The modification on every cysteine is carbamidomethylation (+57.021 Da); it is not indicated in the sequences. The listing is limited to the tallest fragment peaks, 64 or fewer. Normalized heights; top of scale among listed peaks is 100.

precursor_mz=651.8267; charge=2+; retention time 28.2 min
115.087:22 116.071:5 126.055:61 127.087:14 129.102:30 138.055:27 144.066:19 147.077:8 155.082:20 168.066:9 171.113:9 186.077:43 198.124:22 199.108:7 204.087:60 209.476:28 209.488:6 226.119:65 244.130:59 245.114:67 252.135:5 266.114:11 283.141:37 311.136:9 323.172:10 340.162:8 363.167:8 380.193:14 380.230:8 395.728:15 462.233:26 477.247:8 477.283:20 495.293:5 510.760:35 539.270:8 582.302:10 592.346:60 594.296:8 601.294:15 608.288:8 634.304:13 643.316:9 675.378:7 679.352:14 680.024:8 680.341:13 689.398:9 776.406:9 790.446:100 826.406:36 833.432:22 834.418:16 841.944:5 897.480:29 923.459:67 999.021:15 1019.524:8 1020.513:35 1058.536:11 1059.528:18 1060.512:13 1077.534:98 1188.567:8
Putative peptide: PQGPPPQGGN(deam)KPQ, probability 60%; or PQGPPPQGGNKPQ(deam), probability 35%
Peak identities for the first candidate: int. GP-CO at 127.09, y1 at 147.08, int. GP at 155.08, a2 at 198.12, b2 at 226.12, y2 at 244.13, int. GPP at 252.14, b3-NH3 at 266.11, b3 at 283.14, int. PPQ at 323.17, int. PQGG at 340.16, b4-NH3 at 363.17, b4 at 380.19, y9^2+ at 462.23, b5 at 477.25, y10^2+ at 510.76, y11^2+ at 539.27, y6 at 601.29, precursor-NH3^2+ at 643.32, y8 at 826.41, y9 at 923.46, y10 at 1020.51, b11 at 1059.53, y11-NH3 at 1060.51, y11 at 1077.53, y12-NH3 at 1188.57

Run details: This one is from Homo sapiens. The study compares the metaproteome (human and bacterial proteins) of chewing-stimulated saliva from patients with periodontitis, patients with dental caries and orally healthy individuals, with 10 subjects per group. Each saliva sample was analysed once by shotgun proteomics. Sample conditions: material: stimulated saliva; extract: LysC and trypsin digest; method: nano-LC C18 reversed phase, Q Exactive HF, top12 DDA HCD. Frag. method: HCD.